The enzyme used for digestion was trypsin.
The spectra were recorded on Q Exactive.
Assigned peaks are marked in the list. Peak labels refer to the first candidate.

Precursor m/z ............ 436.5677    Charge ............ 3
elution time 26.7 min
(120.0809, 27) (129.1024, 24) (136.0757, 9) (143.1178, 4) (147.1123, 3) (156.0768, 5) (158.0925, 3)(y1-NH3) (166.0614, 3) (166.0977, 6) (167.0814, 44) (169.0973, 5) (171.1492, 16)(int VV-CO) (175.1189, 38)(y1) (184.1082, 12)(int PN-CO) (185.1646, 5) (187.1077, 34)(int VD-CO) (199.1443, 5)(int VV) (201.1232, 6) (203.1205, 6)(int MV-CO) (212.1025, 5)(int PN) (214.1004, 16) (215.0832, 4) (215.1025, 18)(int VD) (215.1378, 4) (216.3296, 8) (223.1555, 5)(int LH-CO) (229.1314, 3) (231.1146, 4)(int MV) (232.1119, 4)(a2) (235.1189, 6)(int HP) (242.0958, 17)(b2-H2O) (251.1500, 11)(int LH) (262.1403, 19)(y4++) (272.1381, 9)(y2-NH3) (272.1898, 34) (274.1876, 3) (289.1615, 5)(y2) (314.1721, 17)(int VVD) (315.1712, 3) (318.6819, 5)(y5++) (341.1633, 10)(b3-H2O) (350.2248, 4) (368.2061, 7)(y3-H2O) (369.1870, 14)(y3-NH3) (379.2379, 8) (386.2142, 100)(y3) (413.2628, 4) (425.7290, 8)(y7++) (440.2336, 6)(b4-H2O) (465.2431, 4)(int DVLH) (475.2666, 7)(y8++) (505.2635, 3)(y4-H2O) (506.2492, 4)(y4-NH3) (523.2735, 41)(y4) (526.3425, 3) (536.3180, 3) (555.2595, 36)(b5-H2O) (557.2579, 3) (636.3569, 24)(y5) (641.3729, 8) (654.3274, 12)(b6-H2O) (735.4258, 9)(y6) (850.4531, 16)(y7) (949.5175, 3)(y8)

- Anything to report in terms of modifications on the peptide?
  None to report.

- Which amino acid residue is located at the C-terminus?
  Arginine (R)

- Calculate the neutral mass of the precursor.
  Mass (neutral) 1306.681 Da, computed as (m/z − 1.00728) × 3.

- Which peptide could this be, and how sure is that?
  QMVVDVLHPNR
Chance of being right: 99%

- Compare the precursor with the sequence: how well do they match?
  That is an error of -0.2 ppm, since the calculated m/z is 436.5678.

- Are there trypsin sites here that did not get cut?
  No site was missed.

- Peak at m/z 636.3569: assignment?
  m/z 636.3569 is labelled y5, which refers to the last 5 residues (LHPNR), charge 1+.